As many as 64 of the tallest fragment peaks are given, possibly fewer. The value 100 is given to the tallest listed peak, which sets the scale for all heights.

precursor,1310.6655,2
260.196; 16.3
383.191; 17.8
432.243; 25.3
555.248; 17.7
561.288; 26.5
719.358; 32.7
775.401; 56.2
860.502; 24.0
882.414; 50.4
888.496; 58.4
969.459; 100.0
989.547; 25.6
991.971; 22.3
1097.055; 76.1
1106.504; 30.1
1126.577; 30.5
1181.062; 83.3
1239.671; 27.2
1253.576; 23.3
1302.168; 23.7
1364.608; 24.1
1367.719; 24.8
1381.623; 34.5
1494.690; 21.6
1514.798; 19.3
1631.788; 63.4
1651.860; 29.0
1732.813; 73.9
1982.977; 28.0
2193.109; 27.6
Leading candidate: GAEGLPIHLTHIQFHSYGTEGDLK, 99%
Elemental formula: C118H178N32O36 | Theoretical neutral mass: 2619.3082 Da | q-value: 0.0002 | Precursor neutral mass: 2619.316 Da | Residues whose order the peaks leave open: G1-L5, P6-I7, H11-I12, G18-T19, G21-D22, L23-K24
Identified fragments: 260.196 (y2); 432.243 (y4); 561.288 (y5); 719.358 (y7); 775.401 (b8); 882.414 (y8); 888.496 (b9); 969.459 (y9); 989.547 (b10); 991.971 (y17++); 1097.055 (y19++); 1106.504 (y10); 1181.062 (b22++); 1239.671 (b12); 1253.576 (y11); 1302.168 (precursor-NH3++); 1364.608 (y12-NH3); 1367.719 (b13); 1381.623 (y12); 1514.798 (b14); 1631.788 (y14); 1651.860 (b15); 1732.813 (y15); 1982.977 (y17); 2193.109 (y19)

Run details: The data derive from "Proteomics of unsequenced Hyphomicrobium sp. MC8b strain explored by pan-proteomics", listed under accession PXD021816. The sample analysed here came from Hyphomicrobium sp. MC8b. The sample: strain: MC8b; material: cells; medium: mineral minimal medium; time: exponential phase; genome: PRJEB40967. Proteolytic enzyme: trypsin. The experiment used Q Exactive HF as its mass spectrometer.